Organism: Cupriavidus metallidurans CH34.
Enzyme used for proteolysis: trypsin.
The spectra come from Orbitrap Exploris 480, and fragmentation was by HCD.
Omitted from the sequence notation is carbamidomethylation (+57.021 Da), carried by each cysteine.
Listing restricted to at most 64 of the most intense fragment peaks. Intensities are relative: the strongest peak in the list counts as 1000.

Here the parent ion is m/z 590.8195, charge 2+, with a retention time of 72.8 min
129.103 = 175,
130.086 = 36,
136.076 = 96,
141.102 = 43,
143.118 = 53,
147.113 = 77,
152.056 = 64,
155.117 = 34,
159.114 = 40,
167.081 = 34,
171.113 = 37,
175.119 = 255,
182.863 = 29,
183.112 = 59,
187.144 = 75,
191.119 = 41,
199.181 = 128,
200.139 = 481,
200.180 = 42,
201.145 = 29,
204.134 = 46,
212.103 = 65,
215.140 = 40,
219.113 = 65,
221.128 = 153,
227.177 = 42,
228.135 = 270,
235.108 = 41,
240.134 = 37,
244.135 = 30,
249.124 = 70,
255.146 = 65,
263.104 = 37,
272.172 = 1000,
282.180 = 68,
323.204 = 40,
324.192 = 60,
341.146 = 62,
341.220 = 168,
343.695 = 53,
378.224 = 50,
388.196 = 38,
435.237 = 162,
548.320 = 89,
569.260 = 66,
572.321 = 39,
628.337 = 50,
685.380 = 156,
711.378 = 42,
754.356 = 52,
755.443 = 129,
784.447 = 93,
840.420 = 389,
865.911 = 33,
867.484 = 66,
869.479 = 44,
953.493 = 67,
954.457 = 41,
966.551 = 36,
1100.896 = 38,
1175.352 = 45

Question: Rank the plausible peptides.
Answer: NLLPDQIDPR
Reliability: 0.99

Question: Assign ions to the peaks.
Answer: 175.119 y1; 199.181 int. LL-CO; 200.139 a2; 201.145 a2 isotope; 227.177 int. LL; 228.135 b2; 255.146 y2-NH3; 272.172 y2; 323.204 b3-H2O; 324.192 b3-NH3; 341.146 int. PDQ; 341.220 b3; 569.260 int. PDQID; 628.337 y5; 840.420 y7; 953.493 y8

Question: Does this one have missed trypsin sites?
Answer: It has none.

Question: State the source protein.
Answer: D-aminopeptidase M55 (dppA, Q1LNI1), residues 65 to 74.

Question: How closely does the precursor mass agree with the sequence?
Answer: From the calculated m/z, 590.8197, an error of -0.3 ppm follows.